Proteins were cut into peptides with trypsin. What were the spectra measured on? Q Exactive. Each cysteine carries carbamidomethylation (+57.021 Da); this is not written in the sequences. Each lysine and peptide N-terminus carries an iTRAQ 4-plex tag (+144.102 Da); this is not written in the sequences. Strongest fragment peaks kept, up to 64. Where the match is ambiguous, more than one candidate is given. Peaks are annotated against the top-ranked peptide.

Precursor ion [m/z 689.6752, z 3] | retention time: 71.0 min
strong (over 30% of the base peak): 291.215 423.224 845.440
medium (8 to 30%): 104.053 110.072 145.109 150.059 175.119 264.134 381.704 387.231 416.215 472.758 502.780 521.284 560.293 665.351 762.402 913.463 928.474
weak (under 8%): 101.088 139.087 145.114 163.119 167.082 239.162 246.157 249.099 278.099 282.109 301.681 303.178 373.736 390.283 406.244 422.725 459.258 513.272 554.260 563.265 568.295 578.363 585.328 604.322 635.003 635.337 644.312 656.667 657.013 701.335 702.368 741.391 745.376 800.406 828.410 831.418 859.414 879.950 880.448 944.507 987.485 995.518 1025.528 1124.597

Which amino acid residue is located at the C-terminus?
Arginine (R).

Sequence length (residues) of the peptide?
It has 16 residues.

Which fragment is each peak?
110.072 = H immonium | 145.109 = whole tag | 175.119 = y1 | 301.681 = b4^2+ | 303.178 = y2 | 381.704 = y6^2+ | 416.215 = y7-H3PO4^2+ | 423.224 = b6^2+ | 472.758 = b7^2+ | 513.272 = y9-H3PO4^2+ | 521.284 = b8^2+ | 568.295 = y4 | 585.328 = b4-NH3 | 604.322 = b10-H3PO4^2+ | 644.312 = int(PFRQD) | 657.013 = precursor-H3PO4^3+ | 665.351 = y5 | 745.376 = y6-NH3 | 762.402 = y6 | 828.410 = b6-NH3 | 831.418 = y7-H3PO4 | 845.440 = b6 | 928.474 = y8-H3PO4 | 944.507 = b7 | 1025.528 = y9-H3PO4 | 1124.597 = y10-H3PO4

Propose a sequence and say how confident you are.
#1 GPFRQDVPPS[+79.9663]PPQHQR (99%)

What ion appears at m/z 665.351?
The ion y5 accounts for m/z 665.351: the last 5 residues (PQHQR), charge 1+.

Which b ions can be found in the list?
b4, b6, b7 and b8.